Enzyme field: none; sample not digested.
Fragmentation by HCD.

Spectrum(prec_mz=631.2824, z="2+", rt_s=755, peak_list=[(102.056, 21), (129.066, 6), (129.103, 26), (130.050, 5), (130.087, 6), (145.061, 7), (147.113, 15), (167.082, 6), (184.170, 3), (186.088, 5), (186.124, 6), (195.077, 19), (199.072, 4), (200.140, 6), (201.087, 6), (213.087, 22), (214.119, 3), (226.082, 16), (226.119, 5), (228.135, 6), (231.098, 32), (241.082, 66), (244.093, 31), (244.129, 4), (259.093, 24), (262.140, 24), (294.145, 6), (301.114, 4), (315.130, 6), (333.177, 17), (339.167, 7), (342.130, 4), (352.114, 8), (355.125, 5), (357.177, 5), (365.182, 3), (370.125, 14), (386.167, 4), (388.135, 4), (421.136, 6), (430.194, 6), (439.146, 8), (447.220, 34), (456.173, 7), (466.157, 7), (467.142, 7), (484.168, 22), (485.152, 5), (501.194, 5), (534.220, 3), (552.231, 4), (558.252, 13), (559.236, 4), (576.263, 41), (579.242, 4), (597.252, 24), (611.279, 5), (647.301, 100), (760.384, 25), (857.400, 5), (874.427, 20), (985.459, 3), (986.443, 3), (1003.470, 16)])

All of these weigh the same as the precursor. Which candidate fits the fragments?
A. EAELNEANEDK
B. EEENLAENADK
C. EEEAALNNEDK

B fits best. In terms of matched b and y ions, the counts are 4 for A, 11 for B and 6 for C.

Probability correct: 99%
Fragment matches:
ion	m/z
y6	647.301
b2-H2O	241.082
y5	576.263
y4	447.220
a2	231.098
int. EN	244.093
y1-H2O	129.103
y7	760.384
b5-H2O	597.252
b2	259.093
y2	262.140
b4-H2O	484.168
a1	102.056
y8	874.427
y3	333.177
int. EN-H2O	226.082
y9	1003.470
y1	147.113
b3-H2O	370.125
y5-H2O	558.252
int. ENL-H2O	339.167
int. NL-CO	200.140
y1-NH3	130.087
int. AEN	315.130
int. AE	201.087
y4-NH3	430.194
int. NL	228.135
b4-NH3	485.152
int. NA	186.088
y8-NH3	857.400
int. ENL	357.177
int. AENA	386.167
int. NAD	301.114
y5-NH3	559.236
y2-H2O	244.129
b3	388.135
y9-NH3	986.443
y9-H2O	985.459